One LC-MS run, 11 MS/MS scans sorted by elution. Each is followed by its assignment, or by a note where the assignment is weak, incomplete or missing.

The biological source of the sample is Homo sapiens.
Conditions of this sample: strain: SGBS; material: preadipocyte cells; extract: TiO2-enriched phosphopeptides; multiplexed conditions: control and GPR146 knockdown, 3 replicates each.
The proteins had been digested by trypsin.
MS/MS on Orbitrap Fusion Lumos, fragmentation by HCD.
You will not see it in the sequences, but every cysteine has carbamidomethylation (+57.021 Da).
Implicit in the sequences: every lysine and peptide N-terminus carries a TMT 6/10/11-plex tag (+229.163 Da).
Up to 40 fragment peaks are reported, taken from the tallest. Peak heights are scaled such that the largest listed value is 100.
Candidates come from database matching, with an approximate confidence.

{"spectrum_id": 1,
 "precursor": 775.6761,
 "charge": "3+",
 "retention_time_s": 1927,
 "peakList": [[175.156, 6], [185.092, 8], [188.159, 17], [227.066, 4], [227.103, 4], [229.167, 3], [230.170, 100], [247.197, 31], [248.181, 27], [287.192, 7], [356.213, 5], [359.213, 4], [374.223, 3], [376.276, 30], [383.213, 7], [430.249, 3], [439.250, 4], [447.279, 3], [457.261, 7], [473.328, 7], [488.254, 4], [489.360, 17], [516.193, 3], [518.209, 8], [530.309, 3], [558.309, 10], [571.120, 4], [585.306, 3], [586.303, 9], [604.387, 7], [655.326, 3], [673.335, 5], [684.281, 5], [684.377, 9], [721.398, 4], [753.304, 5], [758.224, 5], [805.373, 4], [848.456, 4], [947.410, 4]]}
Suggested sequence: GST(+79.97)ESCNTTTEDEDLK
ID confidence: uncertain
Could also be: GS(+79.97)TESCNTTTEDEDLK [uncertain]
The doubt is over which residue is modified.
Taxon: Homo sapiens
What each peak is (top candidate): intact tag at 230.170, b1+ at 287.192, b2-H2O+ at 356.213, b2+ at 374.223, y1+ at 376.276, b3-H3PO4+ at 457.261, y2+ at 489.360, b4-H3PO4+ at 586.303, y3+ at 604.387, b5-H3PO4+ at 673.335, b4+ at 684.281, b5-H2O+ at 753.304, y5+ at 848.456, b7-H3PO4+ at 947.410

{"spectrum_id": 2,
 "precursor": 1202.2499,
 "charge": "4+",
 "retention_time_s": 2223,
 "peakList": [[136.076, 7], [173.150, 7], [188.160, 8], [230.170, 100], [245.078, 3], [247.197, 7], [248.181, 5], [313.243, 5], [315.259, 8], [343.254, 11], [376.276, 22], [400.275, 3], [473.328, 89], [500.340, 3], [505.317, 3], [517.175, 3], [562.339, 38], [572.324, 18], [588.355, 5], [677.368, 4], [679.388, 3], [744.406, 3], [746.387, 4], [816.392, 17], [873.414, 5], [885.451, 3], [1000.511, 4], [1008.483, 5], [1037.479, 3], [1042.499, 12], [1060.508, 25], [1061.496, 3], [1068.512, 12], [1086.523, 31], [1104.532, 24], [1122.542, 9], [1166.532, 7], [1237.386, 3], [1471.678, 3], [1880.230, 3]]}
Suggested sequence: LGGDEDGY(+79.97)EEEEDENSRQSEDDDS(+79.97)ETEKPEADDPK
ID confidence: outside chance
Could also be: LGGDEDGYEEEEDENS(+79.97)RQSEDDDS(+79.97)ETEKPEADDPK [outside chance]; LGGDEDGYEEEEDENSRQS(+79.97)EDDDS(+79.97)ETEKPEADDPK [outside chance]; LGGDEDGYEEEEDENS(+79.97)RQSEDDDSET(+79.97)EKPEADDPK [outside chance]
The doubt is over which residue is modified.
What each peak is (top candidate): imm. Y at 136.076, intact tag at 230.170, a1+ at 315.259, b1+ at 343.254, y1+ at 376.276, b2+ at 400.275, y2+ at 473.328, EEEE internal at 517.175, b4+ at 572.324, y3+ at 588.355, y8++ at 679.388, b6+ at 816.392, b7+ at 873.414, y6-H2O+ at 885.451, y7+ at 1000.511

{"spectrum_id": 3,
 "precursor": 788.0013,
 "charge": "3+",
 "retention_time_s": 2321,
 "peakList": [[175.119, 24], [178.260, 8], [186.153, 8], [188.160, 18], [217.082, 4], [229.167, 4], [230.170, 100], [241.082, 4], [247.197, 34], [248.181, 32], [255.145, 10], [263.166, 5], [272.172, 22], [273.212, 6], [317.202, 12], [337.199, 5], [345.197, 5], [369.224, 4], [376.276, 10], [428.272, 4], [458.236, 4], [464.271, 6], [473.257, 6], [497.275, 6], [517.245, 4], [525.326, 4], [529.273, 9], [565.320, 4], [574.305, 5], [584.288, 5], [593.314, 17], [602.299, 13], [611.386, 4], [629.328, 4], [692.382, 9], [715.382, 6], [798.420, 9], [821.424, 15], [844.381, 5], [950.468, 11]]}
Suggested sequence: SSS(+79.97)EITLSECDAEDAGEPR
ID confidence: uncertain
Could also be: SS(+79.97)SEITLSECDAEDAGEPR [outside chance]
The doubt is over which residue is modified.
Taxon: Homo sapiens
What each peak is (top candidate): y1+ at 175.119, intact tag at 230.170, y2-NH3+ at 255.145, y2+ at 272.172, b1+ at 317.202, y4+ at 458.236, b3-H3PO4+ at 473.257, y5+ at 529.273, b4-H3PO4+ at 602.299, b5-H3PO4+ at 715.382, y8+ at 844.381

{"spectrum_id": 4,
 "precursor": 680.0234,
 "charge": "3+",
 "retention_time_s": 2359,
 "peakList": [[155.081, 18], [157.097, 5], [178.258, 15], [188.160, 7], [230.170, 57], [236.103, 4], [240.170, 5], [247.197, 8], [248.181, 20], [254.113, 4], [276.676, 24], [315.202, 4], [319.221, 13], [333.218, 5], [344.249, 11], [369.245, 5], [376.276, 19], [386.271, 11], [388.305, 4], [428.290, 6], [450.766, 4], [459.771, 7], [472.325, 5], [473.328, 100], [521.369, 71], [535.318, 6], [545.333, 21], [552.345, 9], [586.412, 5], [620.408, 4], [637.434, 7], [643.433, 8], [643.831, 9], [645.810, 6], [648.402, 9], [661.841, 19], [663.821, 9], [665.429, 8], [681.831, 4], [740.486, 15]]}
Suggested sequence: RPS(+79.97)LPSS(+79.97)PSPGLPK
ID confidence: uncertain
Could also be: RPS(+79.97)LPSSPS(+79.97)PGLPK [outside chance]; RPS(+79.97)LPS(+79.97)SPSPGLPK [outside chance]
The doubt is over which residue is modified.
Taxon: Homo sapiens
What each peak is (top candidate): intact tag at 230.170, b3-H3PO4++ at 276.676, b4-H3PO4++ at 333.218, y1+ at 376.276, b1+ at 386.271, y2+ at 473.328, b3-H3PO4+ at 552.345, y3+ at 586.412, y4+ at 643.433, b4-H3PO4+ at 665.429, y5+ at 740.486

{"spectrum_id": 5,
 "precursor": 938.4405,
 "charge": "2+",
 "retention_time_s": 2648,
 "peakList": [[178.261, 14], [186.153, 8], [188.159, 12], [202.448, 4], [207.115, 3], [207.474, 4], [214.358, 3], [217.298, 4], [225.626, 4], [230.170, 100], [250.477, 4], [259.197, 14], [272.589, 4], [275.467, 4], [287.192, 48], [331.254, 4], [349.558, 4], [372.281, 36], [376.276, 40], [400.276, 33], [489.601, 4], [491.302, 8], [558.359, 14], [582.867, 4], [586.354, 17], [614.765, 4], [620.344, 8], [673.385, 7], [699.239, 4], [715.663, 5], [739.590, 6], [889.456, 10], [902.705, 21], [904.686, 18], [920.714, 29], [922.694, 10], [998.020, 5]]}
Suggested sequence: GLWSTDS(+79.97)AEEDK
ID confidence: probable
Could also be: GLWST(+79.97)DSAEEDK [outside chance]
The doubt is over which residue is modified.
Modifications: phosphorylation on S7
Molecular formula: C72[13C]8H125N16[15N]2O31P
Calculated monoisotopic mass: 1874.8705 Da
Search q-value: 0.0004
Taxon: Homo sapiens
What each peak is (top candidate): intact tag at 230.170, a1+ at 259.197, b1+ at 287.192, a2+ at 372.281, y1+ at 376.276, b2+ at 400.276, y2+ at 491.302, a3+ at 558.359, b3+ at 586.354, y3+ at 620.344, b4+ at 673.385, b6+ at 889.456

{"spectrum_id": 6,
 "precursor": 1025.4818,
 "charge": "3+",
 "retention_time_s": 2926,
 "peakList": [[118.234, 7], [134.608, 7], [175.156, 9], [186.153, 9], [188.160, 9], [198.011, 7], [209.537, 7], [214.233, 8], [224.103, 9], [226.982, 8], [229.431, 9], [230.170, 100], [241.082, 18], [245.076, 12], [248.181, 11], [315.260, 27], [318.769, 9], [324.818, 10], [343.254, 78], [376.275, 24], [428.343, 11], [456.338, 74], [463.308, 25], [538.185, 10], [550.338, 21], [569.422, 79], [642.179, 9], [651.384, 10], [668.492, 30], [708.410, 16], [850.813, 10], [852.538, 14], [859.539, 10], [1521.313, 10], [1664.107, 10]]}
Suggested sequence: ILLVDS(+79.97)PGM(+15.99)GNADDEQQEEGTSSK
ID confidence: probable
Modifications: phosphorylation on S6 and oxidation on M9
Molecular formula: C118[13C]8H207N30[15N]2O52PS
Calculated monoisotopic mass: 3073.4205 Da
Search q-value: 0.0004
Taxon: Homo sapiens
What each peak is: intact tag at 230.170, DE internal at 245.076, a1+ at 315.260, b1+ at 343.254, y1+ at 376.275, a2+ at 428.343, b2+ at 456.338, y2+ at 463.308, y3+ at 550.338, b3+ at 569.422, y4+ at 651.384, b4+ at 668.492, y5+ at 708.410, b6-H3PO4+ at 852.538

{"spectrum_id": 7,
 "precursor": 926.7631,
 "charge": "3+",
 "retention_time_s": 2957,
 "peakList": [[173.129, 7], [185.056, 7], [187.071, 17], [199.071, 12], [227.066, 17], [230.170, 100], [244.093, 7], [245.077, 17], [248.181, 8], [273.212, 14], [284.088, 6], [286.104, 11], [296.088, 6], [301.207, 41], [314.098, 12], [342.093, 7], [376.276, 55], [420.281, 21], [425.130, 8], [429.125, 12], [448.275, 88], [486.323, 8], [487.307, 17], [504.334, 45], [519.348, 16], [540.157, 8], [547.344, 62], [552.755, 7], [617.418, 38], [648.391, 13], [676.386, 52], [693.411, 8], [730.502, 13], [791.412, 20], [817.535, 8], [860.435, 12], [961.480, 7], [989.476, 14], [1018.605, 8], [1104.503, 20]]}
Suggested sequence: AFVEDS(+79.97)EDEDGAGEGGSSLLQK
ID confidence: secure
Modifications: phosphorylation on S6
Molecular formula: C108[13C]8H183N26[15N]2O48P
Calculated monoisotopic mass: 2777.2686 Da
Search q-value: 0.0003
Taxon: Homo sapiens
What each peak is: GE internal at 187.071, ED-H2O internal at 227.066, intact tag at 230.170, DGA internal at 244.093, ED internal at 245.077, a1+ at 273.212, b1+ at 301.207, y1+ at 376.276, a2+ at 420.281, b2+ at 448.275, y2-H2O+ at 486.323, y2-NH3+ at 487.307, y2+ at 504.334, a3+ at 519.348, b3+ at 547.344, y3+ at 617.418, a4+ at 648.391, b4+ at 676.386, y4+ at 730.502, b5+ at 791.412, y5+ at 817.535, b6-H3PO4+ at 860.435, b7-H3PO4+ at 989.476, y8+ at 1018.605, b8-H3PO4+ at 1104.503

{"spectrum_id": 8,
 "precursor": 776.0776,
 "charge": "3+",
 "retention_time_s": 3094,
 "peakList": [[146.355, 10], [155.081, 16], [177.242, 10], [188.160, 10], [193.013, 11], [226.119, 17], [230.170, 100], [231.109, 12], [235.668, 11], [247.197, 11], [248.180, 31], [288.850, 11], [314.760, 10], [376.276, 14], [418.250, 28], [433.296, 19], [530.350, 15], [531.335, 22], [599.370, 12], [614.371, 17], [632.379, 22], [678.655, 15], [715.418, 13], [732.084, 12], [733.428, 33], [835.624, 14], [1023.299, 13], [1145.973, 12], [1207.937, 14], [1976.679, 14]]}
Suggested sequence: STLTTLPFPGAEANS(+79.97)PGK
ID confidence: probable
Modifications: phosphorylation on S15
Molecular formula: C95[13C]8H167N22[15N]2O34P
Calculated monoisotopic mass: 2325.2023 Da
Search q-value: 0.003
Taxon: Homo sapiens
What each peak is: PGA internal at 226.119, intact tag at 230.170, y1+ at 376.276, b2+ at 418.250, y2+ at 433.296, y3+ at 530.350, b3+ at 531.335, y4-H3PO4+ at 599.370, b4-H2O+ at 614.371, b4+ at 632.379, b5-H2O+ at 715.418, b5+ at 733.428

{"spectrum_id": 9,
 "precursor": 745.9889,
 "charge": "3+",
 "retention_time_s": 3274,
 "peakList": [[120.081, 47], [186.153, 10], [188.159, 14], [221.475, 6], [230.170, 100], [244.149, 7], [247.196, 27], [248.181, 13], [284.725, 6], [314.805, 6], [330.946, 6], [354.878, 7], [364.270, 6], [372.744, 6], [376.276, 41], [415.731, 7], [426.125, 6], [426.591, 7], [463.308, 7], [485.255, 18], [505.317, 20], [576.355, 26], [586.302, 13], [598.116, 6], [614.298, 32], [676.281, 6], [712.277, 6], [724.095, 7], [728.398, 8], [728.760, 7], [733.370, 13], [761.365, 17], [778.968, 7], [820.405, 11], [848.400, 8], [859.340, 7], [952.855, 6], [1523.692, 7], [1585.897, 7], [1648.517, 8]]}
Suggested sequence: EGS(+79.97)EFSFS(+79.97)DGEVAEK
ID confidence: probable
Modifications: phosphorylation on S3 and phosphorylation on S8
Molecular formula: C85[13C]8H142N18[15N]2O39P2
Calculated monoisotopic mass: 2234.9427 Da
Taxon: Homo sapiens
What each peak is: imm. F at 120.081, intact tag at 230.170, y1+ at 376.276, b3-H3PO4+ at 485.255, y2+ at 505.317, y3+ at 576.355, b4-H3PO4+ at 614.298, b4+ at 712.277, b5-H3PO4+ at 761.365, b6-H3PO4+ at 848.400, b5+ at 859.340

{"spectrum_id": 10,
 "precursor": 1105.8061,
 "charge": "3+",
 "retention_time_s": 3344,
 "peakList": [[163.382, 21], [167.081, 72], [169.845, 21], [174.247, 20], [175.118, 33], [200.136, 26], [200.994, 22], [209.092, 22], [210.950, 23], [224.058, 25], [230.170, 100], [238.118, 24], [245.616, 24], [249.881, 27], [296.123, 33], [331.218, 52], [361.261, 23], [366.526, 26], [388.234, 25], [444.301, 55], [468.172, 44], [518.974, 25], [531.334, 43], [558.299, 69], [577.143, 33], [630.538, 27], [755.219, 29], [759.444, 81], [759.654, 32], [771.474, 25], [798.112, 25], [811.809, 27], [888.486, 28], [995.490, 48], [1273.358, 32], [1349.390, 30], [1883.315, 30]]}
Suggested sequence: TISIDENM(+15.99)EPS(+79.97)PTGDFYPSPSS(+79.97)PAAGSR
ID confidence: outside chance
Could also be: TISIDENM(+15.99)EPS(+79.97)PTGDFYPS(+79.97)PSSPAAGSR [outside chance]; TISIDENM(+15.99)EPS(+79.97)PTGDFYPSPS(+79.97)SPAAGSR [outside chance]
The doubt is over which residue is modified.
What each peak is (top candidate): y1+ at 175.118, intact tag at 230.170, b1+ at 331.218, b2+ at 444.301, b3+ at 531.334, y6+ at 558.299, b5+ at 759.444, b6+ at 888.486, y11-H3PO4+ at 995.490

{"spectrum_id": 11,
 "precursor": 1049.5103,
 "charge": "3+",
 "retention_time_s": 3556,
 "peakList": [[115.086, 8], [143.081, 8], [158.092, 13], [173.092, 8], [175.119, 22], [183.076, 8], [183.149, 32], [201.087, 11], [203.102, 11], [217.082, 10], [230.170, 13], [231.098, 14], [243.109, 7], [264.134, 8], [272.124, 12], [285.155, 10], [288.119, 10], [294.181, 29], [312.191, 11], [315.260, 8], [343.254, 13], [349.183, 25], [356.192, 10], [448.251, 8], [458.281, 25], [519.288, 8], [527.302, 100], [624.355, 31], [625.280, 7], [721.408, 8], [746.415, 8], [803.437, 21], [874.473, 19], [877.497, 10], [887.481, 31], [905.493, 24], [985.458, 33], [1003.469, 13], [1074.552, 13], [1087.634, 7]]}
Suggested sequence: LDS(+79.97)PPPSPITEASEAAEAAEAGNLAVSSR
ID confidence: secure
Modifications: phosphorylation on S3
Molecular formula: C127[13C]4H214N34[15N]O52P
Calculated monoisotopic mass: 3145.5019 Da
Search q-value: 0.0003
Taxon: Homo sapiens
What each peak is: AA-CO internal at 115.086, AA internal at 143.081, y1-NH3+ at 158.092, EA-CO internal at 173.092, y1+ at 175.119, EA-H2O internal at 183.076, EA internal at 201.087, TE-CO internal at 203.102, SE internal at 217.082, intact tag at 230.170, TE internal at 231.098, AGN internal at 243.109, EAA internal at 272.124, GNL internal at 285.155, EAS internal at 288.119, PIT-H2O internal at 294.181, PIT internal at 312.191, a1+ at 315.260, b1+ at 343.254, y3+ at 349.183, AGNL internal at 356.192, y4+ at 448.251, b2+ at 458.281, y5+ at 519.288, b3-H3PO4+ at 527.302, b4-H3PO4+ at 624.355, b3+ at 625.280, b5-H3PO4+ at 721.408, y7+ at 746.415, y8+ at 803.437, y9+ at 874.473, b7-H3PO4+ at 905.493, b7-H2O+ at 985.458, b7+ at 1003.469, y11+ at 1074.552